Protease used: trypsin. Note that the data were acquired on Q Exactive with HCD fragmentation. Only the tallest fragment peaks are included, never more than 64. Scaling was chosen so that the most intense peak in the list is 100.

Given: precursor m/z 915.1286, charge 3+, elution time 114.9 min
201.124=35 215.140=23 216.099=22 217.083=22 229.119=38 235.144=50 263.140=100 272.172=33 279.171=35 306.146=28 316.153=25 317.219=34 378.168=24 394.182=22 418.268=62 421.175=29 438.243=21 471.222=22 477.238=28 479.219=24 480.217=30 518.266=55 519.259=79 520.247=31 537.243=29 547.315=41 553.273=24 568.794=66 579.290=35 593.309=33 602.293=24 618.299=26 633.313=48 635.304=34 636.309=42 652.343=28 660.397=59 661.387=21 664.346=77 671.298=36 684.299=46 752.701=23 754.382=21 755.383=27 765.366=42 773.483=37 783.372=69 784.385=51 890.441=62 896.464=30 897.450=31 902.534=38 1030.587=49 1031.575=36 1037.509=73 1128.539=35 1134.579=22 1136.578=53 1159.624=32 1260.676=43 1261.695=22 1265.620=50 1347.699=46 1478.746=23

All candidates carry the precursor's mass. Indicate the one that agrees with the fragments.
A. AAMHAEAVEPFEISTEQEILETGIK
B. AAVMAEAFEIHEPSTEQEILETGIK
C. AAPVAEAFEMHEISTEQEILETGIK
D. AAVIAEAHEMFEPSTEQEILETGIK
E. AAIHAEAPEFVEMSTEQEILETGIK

The answer is E, AAIHAEAPEFVEMSTEQEILETGIK. Matching b and y ions: 10 for A, 10 for B, 10 for C, 10 for D and 20 for E.

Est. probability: 99%
Peak assignments: 317.219: y3+, 418.268: y4+, 547.315: y5+, 660.397: y6+, 773.483: y7+, 902.534: y8+, 1030.587: y9+, 1159.624: y10+, 1260.676: y11+, 1347.699: y12+, 1478.746: y13+, 593.309: b6+, 664.346: b7+, 890.441: b9+, 1037.509: b10+, 519.259: b10++, 1136.578: b11+, 568.794: b11++, 1265.620: b12+, 633.313: b12++, 201.124: y4-NH3++, 229.119: internal VE